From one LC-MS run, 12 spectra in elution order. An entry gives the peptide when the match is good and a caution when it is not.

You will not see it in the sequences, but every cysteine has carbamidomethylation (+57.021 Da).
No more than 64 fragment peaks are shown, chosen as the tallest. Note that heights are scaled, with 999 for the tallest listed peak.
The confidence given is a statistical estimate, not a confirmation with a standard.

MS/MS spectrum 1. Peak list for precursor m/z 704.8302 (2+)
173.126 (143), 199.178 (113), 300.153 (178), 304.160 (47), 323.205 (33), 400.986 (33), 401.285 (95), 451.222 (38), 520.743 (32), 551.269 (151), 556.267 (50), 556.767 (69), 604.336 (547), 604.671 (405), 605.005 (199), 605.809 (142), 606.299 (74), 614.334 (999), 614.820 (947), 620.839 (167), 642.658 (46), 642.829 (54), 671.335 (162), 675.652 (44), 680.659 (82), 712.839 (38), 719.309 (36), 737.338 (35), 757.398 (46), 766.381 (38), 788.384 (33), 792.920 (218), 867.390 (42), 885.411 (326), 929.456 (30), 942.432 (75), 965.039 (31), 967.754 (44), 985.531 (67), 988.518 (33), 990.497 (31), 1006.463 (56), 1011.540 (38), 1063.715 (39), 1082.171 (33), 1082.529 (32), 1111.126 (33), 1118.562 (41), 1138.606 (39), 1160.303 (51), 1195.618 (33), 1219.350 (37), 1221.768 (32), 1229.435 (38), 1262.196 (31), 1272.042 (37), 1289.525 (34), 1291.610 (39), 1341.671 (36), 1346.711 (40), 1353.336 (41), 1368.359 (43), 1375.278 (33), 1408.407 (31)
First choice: no reliable match
Neutral mass: 1407.646 Da

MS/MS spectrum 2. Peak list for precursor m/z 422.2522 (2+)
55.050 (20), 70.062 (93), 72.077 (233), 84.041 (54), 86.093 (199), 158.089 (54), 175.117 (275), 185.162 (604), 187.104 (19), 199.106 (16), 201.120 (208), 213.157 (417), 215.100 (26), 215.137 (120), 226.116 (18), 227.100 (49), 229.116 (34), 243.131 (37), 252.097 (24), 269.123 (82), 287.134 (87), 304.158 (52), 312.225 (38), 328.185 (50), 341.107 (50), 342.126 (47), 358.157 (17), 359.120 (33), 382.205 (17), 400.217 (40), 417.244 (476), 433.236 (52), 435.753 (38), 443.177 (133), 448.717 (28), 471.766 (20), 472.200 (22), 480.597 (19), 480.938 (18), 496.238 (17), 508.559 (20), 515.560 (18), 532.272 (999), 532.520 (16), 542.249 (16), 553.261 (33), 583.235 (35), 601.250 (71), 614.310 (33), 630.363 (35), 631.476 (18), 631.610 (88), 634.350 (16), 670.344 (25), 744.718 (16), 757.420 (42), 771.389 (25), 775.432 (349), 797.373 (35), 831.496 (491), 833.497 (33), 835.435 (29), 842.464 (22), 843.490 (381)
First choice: VLVDLER
Confidence: moderate
Not ruled out: none found
Neutral mass: 842.490 Da
Ions assigned:
mz,ion
175.117,y1
304.158,y2
417.244,y3
532.272,y4
213.157,b2
312.225,b3
158.089,y1-17
287.134,y2-17
400.217,y3-17
614.310,y5-17
185.162,a2
843.490,precursor
201.120,DL-28 internal
215.100,VD internal
215.137,LE-28 internal
229.116,DL internal
243.131,LE internal
328.185,LVD internal
358.157,DLE internal
86.093,immonium L/I

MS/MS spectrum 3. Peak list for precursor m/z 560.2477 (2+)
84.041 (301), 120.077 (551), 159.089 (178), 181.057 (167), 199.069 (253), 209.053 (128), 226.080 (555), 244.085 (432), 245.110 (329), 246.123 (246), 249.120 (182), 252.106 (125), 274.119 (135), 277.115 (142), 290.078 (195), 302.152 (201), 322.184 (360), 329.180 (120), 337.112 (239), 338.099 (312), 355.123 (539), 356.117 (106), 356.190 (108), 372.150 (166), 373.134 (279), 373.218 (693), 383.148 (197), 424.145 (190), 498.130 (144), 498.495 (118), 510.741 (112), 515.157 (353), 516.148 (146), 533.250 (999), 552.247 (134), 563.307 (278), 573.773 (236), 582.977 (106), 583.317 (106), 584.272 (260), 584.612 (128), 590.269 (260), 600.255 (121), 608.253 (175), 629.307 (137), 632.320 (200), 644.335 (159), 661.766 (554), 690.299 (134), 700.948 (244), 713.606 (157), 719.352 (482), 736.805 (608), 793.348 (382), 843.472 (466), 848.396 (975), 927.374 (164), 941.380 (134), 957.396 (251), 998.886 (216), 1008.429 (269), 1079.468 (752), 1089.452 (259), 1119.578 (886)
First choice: HEMDVFDAR
Confidence: weak
Not ruled out: none found
Neutral mass: 1118.481 Da
Ions assigned:
mz,ion
927.374,b8-18

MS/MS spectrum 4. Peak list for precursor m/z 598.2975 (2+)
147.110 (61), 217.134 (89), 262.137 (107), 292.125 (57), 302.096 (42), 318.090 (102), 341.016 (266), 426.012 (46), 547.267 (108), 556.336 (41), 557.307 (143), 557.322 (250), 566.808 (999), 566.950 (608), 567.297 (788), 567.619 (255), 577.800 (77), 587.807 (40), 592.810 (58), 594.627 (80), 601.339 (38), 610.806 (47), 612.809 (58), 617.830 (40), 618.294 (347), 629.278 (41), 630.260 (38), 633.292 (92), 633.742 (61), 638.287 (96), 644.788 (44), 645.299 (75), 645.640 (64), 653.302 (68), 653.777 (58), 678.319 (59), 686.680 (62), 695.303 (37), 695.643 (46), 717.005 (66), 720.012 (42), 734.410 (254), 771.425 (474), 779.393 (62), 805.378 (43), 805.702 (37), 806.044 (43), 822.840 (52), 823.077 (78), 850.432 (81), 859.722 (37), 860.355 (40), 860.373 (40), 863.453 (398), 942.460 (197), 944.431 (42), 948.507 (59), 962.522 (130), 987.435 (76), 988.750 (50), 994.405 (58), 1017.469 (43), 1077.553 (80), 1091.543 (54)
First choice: unassigned
Neutral mass: 1194.580 Da

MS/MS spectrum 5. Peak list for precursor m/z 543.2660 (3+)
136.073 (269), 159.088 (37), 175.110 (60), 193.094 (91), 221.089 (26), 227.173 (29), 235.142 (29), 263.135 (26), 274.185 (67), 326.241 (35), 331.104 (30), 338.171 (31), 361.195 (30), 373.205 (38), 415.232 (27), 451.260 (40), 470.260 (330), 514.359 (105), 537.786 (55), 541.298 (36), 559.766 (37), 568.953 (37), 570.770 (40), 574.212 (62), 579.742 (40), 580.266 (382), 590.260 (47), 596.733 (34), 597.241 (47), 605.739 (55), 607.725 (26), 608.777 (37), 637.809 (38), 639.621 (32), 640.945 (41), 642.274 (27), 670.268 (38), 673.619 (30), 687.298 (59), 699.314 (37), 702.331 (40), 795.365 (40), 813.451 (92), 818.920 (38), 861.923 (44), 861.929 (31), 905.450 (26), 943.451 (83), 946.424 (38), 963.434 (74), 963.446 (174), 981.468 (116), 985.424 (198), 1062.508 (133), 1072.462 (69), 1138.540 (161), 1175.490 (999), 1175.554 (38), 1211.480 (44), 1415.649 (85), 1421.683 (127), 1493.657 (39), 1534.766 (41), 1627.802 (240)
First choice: LVEDLDHLCSGIEK
Confidence: very weak
Not ruled out: none found
Neutral mass: 1626.776 Da
Ions assigned:
mz,ion
943.451,y8
1415.649,y12
699.314,y12-18^2
1627.802,precursor

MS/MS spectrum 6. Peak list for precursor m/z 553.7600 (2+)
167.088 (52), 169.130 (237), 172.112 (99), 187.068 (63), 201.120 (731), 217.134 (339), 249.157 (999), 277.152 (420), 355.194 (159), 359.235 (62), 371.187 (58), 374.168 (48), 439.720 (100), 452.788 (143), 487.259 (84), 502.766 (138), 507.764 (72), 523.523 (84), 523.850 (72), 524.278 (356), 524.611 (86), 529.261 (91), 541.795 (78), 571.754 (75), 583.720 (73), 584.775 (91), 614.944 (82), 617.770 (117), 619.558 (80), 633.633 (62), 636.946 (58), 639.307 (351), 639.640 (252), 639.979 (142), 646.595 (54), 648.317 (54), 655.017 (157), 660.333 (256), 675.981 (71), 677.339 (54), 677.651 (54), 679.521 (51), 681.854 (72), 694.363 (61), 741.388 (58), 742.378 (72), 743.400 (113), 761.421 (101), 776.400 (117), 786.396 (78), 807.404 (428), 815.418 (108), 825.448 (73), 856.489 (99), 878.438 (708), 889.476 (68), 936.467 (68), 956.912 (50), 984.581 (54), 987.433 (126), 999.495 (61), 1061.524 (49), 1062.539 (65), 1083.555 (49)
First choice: unassigned
Neutral mass: 1105.505 Da

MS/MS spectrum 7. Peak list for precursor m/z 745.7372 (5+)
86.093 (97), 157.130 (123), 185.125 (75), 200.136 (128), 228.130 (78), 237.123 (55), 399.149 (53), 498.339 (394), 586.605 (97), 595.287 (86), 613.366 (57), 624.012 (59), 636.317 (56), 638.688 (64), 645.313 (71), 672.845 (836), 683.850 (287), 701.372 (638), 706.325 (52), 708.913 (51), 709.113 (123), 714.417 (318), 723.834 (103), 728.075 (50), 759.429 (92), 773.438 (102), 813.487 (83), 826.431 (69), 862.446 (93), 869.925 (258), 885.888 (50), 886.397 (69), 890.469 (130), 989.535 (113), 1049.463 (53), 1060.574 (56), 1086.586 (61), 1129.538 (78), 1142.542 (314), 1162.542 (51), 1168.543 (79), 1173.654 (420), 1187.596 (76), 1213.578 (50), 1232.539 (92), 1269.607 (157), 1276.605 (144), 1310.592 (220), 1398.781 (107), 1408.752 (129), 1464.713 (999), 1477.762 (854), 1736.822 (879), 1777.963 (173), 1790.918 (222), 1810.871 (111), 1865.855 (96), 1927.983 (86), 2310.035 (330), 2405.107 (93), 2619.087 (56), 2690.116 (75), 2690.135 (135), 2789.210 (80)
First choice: unidentified
Neutral mass: 3723.650 Da

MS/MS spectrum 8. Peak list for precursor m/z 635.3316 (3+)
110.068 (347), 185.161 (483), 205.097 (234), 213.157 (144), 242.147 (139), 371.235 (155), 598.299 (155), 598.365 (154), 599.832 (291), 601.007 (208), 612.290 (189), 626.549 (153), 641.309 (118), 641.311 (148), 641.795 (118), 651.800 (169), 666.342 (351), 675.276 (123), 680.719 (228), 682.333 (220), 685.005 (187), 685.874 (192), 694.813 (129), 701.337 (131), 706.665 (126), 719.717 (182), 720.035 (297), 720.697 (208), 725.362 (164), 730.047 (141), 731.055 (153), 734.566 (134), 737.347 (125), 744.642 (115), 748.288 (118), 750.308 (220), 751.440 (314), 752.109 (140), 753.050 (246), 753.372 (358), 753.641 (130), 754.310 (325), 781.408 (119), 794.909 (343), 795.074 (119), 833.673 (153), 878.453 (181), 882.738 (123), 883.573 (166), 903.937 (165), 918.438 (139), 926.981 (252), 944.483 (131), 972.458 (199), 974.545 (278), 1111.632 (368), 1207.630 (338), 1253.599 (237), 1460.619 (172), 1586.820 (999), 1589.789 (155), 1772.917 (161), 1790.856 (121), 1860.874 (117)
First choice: none found
Neutral mass: 1902.973 Da

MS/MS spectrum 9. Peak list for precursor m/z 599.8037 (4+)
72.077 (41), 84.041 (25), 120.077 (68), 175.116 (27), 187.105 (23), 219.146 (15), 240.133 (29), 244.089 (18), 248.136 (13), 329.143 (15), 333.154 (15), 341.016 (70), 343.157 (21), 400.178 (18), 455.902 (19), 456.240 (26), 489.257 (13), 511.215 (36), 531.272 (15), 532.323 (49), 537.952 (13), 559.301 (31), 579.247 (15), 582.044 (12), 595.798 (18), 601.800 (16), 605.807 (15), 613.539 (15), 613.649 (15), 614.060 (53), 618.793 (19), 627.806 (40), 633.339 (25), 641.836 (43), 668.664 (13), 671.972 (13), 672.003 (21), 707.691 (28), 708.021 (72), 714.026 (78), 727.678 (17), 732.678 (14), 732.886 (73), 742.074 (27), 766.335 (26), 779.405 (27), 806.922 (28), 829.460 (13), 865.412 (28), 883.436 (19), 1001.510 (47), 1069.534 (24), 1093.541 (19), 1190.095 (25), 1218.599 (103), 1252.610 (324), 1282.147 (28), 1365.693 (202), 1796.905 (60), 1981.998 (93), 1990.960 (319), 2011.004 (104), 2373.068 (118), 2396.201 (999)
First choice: EYFAVQLREETSSIDPERAR
Confidence: very weak
Not ruled out: none found
Neutral mass: 2395.186 Da
Ions assigned:
mz,ion
175.116,y1
511.215,b4

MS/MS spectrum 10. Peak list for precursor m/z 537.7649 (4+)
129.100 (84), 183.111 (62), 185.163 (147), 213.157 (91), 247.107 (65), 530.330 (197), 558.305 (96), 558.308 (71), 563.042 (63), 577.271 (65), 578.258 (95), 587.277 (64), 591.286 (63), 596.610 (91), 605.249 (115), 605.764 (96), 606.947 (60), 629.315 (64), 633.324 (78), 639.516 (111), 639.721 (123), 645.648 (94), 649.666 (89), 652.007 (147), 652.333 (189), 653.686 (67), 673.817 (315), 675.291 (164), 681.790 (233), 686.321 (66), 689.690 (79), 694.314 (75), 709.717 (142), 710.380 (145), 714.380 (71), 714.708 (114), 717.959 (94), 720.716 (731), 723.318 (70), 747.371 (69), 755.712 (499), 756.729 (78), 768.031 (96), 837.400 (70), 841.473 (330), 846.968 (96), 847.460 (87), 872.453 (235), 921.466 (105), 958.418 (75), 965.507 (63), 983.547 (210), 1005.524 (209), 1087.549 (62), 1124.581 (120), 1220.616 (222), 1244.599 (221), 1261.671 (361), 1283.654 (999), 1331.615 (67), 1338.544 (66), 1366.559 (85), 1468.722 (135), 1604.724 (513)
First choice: unknown
Neutral mass: 2147.030 Da

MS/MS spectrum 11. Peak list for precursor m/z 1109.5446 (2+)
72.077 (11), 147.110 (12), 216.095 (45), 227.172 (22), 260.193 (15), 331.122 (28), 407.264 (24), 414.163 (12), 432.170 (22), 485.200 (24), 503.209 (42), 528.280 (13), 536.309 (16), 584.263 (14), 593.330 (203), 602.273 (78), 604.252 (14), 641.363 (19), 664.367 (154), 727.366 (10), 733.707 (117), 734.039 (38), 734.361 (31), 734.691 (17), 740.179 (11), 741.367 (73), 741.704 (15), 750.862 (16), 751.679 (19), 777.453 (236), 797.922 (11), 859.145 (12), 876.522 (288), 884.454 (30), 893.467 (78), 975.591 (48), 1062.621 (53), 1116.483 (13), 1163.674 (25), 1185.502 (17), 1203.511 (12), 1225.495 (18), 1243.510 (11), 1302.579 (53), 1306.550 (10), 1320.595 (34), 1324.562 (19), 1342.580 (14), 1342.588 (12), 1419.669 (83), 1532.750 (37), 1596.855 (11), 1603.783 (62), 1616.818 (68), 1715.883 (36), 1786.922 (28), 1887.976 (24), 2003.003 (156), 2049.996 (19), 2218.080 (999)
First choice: unidentified
Neutral mass: 2217.075 Da

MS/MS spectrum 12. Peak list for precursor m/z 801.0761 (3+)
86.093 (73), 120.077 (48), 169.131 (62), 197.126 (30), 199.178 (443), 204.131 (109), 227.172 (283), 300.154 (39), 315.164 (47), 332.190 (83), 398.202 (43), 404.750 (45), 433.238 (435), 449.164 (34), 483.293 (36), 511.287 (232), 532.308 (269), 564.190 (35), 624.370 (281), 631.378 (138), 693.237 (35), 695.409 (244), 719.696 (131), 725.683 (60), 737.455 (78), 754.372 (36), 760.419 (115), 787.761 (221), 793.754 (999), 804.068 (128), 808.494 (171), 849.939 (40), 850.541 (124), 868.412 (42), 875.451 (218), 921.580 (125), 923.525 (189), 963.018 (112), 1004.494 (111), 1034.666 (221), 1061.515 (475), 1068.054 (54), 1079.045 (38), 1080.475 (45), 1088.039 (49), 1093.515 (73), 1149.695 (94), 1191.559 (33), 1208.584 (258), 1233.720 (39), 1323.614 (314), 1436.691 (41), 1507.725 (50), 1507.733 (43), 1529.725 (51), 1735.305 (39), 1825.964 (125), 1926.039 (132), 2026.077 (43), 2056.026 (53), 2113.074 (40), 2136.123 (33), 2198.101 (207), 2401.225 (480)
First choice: no reliable match
Neutral mass: 2400.206 Da

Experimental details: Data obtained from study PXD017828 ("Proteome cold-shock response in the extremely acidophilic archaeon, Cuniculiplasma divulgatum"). This one is from Cuniculiplasma divulgatum. Cells bead-beaten in ammonium bicarbonate with protease inhibitors; RapiGest denaturation, DTT/iodoacetamide, overnight trypsin digestion; glycophosphorylase B standard spiked; nanoACQUITY UPLC with SYNAPT G2-Si label-free quantification. Digested with trypsin.